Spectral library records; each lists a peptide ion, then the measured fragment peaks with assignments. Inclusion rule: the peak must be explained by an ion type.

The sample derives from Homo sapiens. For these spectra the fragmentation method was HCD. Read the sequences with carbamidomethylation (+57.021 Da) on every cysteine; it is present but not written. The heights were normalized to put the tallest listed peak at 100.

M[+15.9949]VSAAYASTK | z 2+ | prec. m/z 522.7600
- 129.1033  5 y1-18
- 136.0768  4 immonium Y
- 219.1178  89 a2
- 247.1134  26 b2
- 248.1630  4 y2
- 334.1459  5 b3
- 335.1944  14 y3
- 406.2331  13 y4
- 490.7601  36 precursor-64^2
- 569.2966  17 y5
- 640.3339  17 y6
- 711.3771  17 y7
- 780.3986  6 y8-18
- 798.4033  100 y8
- 897.4755  4 y9
Certainty: 0.90

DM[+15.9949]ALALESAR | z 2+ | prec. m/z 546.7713
- 157.1337  5 int(AL-28)
- 158.0921  5 y1-17
- 175.1189  21 y1
- 185.1284  7 int(AL)
- 199.0715  19 b2-64
- 229.1299  3 y2-17
- 245.0593  4 b2-18
- 256.1660  5 int(ALA)
- 263.0696  75 b2
- 270.1086  12 b3-64
- 314.1704  3 int(ALE)
- 316.0960  7 b3-18
- 316.1615  5 y3-17
- 333.1880  19 y3
- 334.1065  59 b3
- 383.1919  3 b4-64
- 445.2042  3 y4-17
- 454.2294  4 b5-64
- 462.2300  18 y4
- 514.7722  4 precursor-64^2
- 575.3144  40 y5
- 628.3398  3 y6-18
- 646.3514  100 y6
- 759.4355  53 y7
- 830.4727  91 y8
Certainty: 0.99